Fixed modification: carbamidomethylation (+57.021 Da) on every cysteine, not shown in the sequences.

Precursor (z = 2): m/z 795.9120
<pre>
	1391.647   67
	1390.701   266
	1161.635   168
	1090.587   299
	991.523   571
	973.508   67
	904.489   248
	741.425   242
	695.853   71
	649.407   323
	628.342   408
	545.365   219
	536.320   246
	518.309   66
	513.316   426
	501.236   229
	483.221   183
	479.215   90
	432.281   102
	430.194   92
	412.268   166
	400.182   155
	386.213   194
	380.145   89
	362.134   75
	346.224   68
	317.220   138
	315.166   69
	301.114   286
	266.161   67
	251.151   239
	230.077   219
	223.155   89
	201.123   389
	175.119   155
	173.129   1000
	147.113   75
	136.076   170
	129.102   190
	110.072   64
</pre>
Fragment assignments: y1 +K at 147.11, y3 +HK at 412.27, y4 +T at 513.32, y5 +N(+0.98) at 628.34, y6 +I at 741.43, y7 +Y at 904.49, y8 +S at 991.52, y9 +V at 1090.59, y10 +A at 1161.64, y12 +ND at 1390.70, y12²⁺ at 695.85, b2 +TV at 201.12, b3 +N at 315.17, b4 +D at 430.19, b5 +A at 501.24, y1-H2O at 129.10, y8-H2O at 973.51, b5-H2O at 483.22, a2 at 173.13, internal-ND at 230.08, internal-HK at 266.16, internal-NDA at 301.11, internal-VNDA at 400.18, internal-SYIN(+0.98) at 479.22, Imm-H at 110.07, Imm-Y at 136.08
Likeliest peptide: TVNDAVSYIN(+0.98)THKK (almost certain)
Modifications: deamidation on N10; Elemental formula: C69H111N19O24; Monoisotopic mass: 1589.8049 Da; Backbone bonds with an ion: 11 of 13; Protein: Acyl carrier protein (acpP, Q1D342); Residues: 67-80; Species: Myxococcus xanthus; Precursor neutral mass: 1589.809 Da

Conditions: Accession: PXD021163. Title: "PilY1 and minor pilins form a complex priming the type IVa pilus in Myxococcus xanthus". In terms of species, the sample is from Myxococcus xanthus DK 1622. Sample details: strain: DK1622 derivative. Digestion: trypsin. Spectra were acquired on Q Exactive.